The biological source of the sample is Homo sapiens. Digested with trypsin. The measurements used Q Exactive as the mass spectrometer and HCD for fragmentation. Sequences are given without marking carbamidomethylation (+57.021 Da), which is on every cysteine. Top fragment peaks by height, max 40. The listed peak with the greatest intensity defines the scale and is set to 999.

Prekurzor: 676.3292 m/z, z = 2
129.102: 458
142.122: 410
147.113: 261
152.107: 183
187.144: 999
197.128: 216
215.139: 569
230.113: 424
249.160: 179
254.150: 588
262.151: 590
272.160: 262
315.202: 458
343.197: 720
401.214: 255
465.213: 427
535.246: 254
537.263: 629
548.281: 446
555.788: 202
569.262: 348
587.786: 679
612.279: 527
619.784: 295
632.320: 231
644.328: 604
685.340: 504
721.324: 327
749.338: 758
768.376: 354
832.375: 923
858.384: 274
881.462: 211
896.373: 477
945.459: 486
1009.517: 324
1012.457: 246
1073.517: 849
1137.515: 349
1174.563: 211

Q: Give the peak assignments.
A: y1-H2O 129.102 | y1 147.113 | a2 187.144 | b2-H2O 197.128 | b2 215.139 | int. TGA 230.113 | b3-H2O 254.150 | b3 272.160 | a4 315.202 | b4 343.197 | y4-CH4SO 401.214 | y4 465.213 | y10-CH4SO 2+ 537.263 | y5-CH4SO 548.281 | y10 2+ 569.262 | y11-CH4SO 2+ 587.786 | y5 612.279 | y11 2+ 619.784 | prec-CH4SO 2+ 644.328 | y6-CH4SO 685.340 | y6 749.338 | y7-CH4SO 832.375 | y7 896.373 | y8-CH4SO 945.459 | y10-CH4SO 1073.517 | y10 1137.515 | y11-CH4SO 1174.563

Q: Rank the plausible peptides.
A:
* LTGAIM[+15.9949]HFGNM[+15.9949]K	0.95

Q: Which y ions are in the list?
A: y1, y4, y5, y6, y7, y10 and y11.